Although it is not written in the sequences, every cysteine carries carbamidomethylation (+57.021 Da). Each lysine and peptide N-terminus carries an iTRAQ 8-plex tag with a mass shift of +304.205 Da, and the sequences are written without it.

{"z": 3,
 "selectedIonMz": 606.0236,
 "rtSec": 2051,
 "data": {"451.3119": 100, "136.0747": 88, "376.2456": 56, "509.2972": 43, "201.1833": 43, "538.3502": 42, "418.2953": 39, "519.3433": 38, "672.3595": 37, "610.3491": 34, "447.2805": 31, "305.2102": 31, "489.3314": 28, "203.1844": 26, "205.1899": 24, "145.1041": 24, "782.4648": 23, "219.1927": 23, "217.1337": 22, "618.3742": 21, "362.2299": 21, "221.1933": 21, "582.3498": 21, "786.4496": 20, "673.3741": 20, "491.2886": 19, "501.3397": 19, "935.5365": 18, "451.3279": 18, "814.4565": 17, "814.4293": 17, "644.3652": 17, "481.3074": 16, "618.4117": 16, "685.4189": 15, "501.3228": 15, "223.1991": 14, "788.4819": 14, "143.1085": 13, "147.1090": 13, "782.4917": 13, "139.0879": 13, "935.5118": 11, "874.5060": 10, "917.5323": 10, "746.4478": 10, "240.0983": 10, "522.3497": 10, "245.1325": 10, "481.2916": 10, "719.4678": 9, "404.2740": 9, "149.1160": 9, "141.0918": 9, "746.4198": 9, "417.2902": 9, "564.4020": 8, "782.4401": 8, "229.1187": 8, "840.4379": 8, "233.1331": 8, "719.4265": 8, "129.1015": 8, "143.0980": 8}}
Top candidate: ITVTSEVPFSK
How sure: 0.99
Modifications: only the fixed ones
Monoisotopic mass: 1815.0603 Da
Precursor mass error: -6.2 ppm
Bond coverage: 9 of 10
Source protein: Large ribosomal subunit protein eL22 (RPL22, A0ABI8AE62)
Position in protein: 70-80
Neutral mass: 1815.049 Da
Order not fixed by the main ion series: S5-E6
Peak annotations: 451.3119 [y1], 538.3502 [y2], 685.4189 [y3], 782.4648 [y4], 418.2953 [b1], 519.3433 [b2], 618.4117 [b3], 719.4678 [b4], 935.5365 [b6], 501.3397 [b2-H2O], 788.4819 [b5-H2O], 917.5323 [b6-H2O], 305.2102 [whole tag]

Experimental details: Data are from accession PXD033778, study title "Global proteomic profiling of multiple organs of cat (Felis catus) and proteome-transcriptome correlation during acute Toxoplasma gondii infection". Derived from Felis catus. The sample: time: 7 days post-infection. Digestion of the proteins employed trypsin. MS instrument: TripleTOF 5600.